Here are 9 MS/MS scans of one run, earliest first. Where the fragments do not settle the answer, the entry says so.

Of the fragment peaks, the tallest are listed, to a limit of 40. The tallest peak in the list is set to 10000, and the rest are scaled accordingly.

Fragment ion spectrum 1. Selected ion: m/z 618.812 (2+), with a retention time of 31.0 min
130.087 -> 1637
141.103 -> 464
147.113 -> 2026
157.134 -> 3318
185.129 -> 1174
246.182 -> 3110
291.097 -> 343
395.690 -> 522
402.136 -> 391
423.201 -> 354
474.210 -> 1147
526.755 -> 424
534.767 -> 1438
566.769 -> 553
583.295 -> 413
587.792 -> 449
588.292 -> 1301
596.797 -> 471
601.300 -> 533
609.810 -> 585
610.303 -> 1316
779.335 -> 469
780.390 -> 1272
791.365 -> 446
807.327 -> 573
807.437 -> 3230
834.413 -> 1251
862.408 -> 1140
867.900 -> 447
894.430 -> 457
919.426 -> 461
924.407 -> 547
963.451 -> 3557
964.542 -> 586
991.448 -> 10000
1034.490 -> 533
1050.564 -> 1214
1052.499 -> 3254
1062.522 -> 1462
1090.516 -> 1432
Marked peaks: -
Possible sequences: unidentified

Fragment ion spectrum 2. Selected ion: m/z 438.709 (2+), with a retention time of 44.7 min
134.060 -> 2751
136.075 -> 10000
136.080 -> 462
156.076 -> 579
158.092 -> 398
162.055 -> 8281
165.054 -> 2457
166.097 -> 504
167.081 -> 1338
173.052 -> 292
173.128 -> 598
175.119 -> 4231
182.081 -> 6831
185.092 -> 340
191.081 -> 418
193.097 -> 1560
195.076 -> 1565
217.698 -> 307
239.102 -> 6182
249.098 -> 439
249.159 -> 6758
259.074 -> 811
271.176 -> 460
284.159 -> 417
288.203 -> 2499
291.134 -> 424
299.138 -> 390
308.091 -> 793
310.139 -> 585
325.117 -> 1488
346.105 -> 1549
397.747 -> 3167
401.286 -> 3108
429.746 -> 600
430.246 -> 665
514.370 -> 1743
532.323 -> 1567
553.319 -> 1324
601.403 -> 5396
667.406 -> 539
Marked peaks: -
Possible sequences: unassigned

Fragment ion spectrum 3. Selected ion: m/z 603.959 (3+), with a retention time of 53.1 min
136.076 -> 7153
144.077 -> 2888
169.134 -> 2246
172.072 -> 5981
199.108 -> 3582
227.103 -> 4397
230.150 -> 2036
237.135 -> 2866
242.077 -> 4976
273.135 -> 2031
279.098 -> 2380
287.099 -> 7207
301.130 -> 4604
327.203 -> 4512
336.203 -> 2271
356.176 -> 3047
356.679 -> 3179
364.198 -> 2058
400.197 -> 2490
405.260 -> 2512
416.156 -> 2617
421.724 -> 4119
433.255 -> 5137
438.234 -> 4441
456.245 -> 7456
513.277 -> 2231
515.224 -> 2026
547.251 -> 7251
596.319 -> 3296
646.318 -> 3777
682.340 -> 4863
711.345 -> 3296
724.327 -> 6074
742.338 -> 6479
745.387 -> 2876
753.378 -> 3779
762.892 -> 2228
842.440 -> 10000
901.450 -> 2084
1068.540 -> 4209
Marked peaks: -
Possible sequences: unassigned

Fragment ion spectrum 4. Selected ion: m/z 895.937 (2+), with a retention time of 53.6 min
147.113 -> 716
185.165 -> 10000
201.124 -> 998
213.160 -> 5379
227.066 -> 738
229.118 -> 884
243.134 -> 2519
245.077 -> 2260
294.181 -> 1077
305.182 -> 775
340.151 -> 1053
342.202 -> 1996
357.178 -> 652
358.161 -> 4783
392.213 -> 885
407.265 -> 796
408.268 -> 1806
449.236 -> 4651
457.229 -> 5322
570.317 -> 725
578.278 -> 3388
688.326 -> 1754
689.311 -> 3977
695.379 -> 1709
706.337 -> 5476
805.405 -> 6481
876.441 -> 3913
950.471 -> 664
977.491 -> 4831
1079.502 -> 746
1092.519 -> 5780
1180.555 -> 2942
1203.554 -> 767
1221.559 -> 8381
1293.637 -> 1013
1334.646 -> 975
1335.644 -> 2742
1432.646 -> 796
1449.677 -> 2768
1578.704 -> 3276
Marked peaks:
- 147.113: y1 +K
- 305.182: y3 +SA
- 392.213: y4 +S
- 449.236: y5 +G
- 578.278: y6 +E
- 706.337: y7 +Q
- 805.405: y8 +V
- 876.441: y9 +A
- 977.491: y10 +T
- 1092.519: y11 +D
- 1221.559: y12 +E
- 1334.646: y13 +L
- 1449.677: y14 +D
- 1578.704: y15 +E
- 213.160: b2 +VI
- 342.202: b3 +E
- 457.229: b4 +D
- 570.317: b5 +L
- 201.124: y2-NH3
- 688.326: y7-H2O
- 689.311: y7-NH3
- 1203.554: y12-H2O
- 1432.646: y14-NH3
- 185.165: a2
- 227.066: internal ED-H2O
- 229.118: internal DL
- 243.134: internal IE
- 245.077: internal ED
- 340.151: internal IED-H2O
- 357.178: internal VQE
- 358.161: internal IED
Possible sequences: {"VIEDLEDTAVQEGSSAK": "99%"}
Bond coverage: 14 of 16
Species: Mus musculus

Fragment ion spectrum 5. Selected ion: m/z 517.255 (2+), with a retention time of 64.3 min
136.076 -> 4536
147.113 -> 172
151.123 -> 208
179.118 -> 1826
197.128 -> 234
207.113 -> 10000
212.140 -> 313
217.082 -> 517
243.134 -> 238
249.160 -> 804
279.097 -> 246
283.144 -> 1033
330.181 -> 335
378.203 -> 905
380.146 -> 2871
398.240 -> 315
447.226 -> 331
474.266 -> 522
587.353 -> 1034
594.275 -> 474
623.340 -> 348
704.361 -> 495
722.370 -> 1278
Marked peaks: -
Possible sequences: none found

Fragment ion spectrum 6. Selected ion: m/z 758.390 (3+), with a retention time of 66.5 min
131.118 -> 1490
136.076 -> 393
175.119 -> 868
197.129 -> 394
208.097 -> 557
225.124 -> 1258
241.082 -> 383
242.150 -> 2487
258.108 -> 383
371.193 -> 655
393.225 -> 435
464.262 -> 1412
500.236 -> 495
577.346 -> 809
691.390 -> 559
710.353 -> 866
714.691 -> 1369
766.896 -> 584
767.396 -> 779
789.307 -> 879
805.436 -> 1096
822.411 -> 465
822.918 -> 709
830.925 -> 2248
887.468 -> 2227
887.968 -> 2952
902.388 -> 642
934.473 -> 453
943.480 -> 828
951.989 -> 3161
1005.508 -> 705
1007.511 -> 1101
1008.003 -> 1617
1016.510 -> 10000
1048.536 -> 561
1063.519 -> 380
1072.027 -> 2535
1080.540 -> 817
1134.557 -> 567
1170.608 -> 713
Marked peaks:
- 175.119: y1 +R
- 393.225: y3 +AF
- 464.262: y4 +A
- 577.346: y5 +L
- 691.390: y6 +N
- 805.436: y7 +N
- 934.473: y8 +E
- 1005.508: y9 +A
- 1134.557: y10 +E
- 710.353: y12++ +RE
- 766.896: y13++ +L
- 830.925: y14++ +Q
- 887.468: y15++ +I
- 951.989: y16++ +E
- 1016.510: y17++ +E
- 1080.540: y18++ +Q
- 242.150: b2 +LQ
- 371.193: b3 +E
- 500.236: b4 +E
- 822.411: y14-NH3++
- 943.480: y16-NH3++
- 1007.511: y17-H2O++
- 1008.003: y17-NH3++
- 1072.027: y18-NH3++
- 225.124: b2-NH3
- 258.108: internal QE
- 767.396: y13++ M+1
- 822.918: y14-NH3++ M+1
- 887.968: y15++ M+1
Possible sequences: {"LQEEIQLREEAENNLAAFR": "99%"}
Bond coverage: 16 of 18
Species: Mus musculus

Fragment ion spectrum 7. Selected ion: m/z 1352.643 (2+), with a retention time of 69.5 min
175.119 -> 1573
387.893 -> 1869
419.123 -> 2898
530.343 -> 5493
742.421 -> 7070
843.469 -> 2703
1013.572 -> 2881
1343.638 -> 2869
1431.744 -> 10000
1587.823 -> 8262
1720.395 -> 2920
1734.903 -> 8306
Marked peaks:
- 175.119: y1 +R
- 530.343: y4 +QVK
- 742.421: y6 +PD
- 843.469: y7 +T
- 1013.572: y9 +GL
- 1431.744: y13
- 1587.823: y15 +GV
- 1734.903: y16 +F
- 1343.638: prec-H2O++
- 419.123: internal EEC(+57.02)
Possible sequences: {"STEEC(+57.02)LSYFGVSETTGLTPDQVKR": "90%"}
Bond coverage: 8 of 23
Species: Mus musculus

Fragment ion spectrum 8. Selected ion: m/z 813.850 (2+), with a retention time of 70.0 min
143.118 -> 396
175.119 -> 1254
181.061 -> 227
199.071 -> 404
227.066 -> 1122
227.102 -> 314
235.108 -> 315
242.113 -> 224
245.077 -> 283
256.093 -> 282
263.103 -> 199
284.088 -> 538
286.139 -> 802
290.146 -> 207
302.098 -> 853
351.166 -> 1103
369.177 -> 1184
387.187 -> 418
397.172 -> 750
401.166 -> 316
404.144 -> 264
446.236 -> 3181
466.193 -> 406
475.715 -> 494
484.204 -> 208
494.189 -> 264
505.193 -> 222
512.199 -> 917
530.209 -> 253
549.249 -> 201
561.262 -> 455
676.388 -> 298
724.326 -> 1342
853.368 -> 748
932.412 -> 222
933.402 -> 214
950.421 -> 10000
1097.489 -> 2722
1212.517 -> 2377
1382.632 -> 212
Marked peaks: -
Possible sequences: no peptide assigned

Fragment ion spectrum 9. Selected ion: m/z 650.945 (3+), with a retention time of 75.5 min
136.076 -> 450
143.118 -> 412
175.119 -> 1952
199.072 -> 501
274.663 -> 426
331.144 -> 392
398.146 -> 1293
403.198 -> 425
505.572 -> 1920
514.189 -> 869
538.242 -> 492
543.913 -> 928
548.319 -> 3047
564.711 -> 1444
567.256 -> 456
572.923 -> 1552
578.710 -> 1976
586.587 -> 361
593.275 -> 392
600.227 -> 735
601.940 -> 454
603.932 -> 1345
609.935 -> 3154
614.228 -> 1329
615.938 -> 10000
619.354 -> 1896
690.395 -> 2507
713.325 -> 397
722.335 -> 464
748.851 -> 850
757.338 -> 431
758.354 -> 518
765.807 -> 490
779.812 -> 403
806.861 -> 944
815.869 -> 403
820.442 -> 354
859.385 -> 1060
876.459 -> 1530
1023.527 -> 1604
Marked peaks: -
Possible sequences: no confident match

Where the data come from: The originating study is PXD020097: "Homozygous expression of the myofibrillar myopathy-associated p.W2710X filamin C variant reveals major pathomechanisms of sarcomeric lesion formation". The sample is from Mus musculus. The study examines homozygous knock-in mice carrying the myofibrillar myopathy-associated filamin C p.W2711X truncation to uncover mechanisms of sarcomeric lesion formation. Type I and type II fibers were laser-microdissected from soleus muscle of homozygous and wild-type mice and compared by label-free spectral-counting proteomics. Conditions of this sample: material: soleus muscle fiber sarcoplasm, laser-microdissected; extract: tryptic digest. The enzyme used for digestion was trypsin. The experiment used Q Exactive as its mass spectrometer.